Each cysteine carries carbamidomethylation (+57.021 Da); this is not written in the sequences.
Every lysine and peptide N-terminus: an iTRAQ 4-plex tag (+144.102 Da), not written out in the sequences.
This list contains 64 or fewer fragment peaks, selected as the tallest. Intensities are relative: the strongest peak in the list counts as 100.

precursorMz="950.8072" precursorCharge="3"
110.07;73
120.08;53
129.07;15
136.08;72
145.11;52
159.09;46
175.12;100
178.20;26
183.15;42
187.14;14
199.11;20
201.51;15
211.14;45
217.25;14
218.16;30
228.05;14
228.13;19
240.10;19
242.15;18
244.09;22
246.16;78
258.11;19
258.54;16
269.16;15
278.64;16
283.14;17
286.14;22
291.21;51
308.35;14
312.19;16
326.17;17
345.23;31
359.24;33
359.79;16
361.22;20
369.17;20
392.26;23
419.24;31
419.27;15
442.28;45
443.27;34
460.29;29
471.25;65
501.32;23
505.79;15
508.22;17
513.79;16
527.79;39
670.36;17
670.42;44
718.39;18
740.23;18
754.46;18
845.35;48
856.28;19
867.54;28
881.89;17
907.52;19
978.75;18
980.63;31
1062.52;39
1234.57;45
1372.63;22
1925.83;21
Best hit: TLTPIIQEYFEHGDTNEVAEMLR [fairly confident, 90%]
Modified residues: only the fixed ones; Monoisotopic mass: 2849.4027 Da; Error: -1.0 ppm; Intensity explained: 39%; Bond coverage: 9 of 22; Species: Mus musculus; Measured neutral mass: 2849.400 Da; Order not fixed by the main ion series: P4-I5, I6-H12, G13-D14, T15-E17, V18-E20, M21-L22
Annotated peaks: y1 175.12 | y3 419.24 | y6 718.39 | y9 1062.52 | y11 1234.57 | b1 246.16 | b2 359.24 | b3 460.29 | b5 670.42 | b3-18 442.28 | a1 218.16 | H immonium 110.07 | F immonium 120.08 | Y immonium 136.08 | intact tag 145.11

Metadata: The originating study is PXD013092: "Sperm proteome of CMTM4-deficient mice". Sample species: Mus musculus. Sample details: material: sperm; itraq mix: Cmtm4 knockout and wild type. Protease used: trypsin. Mass spectrometer used: Q Exactive.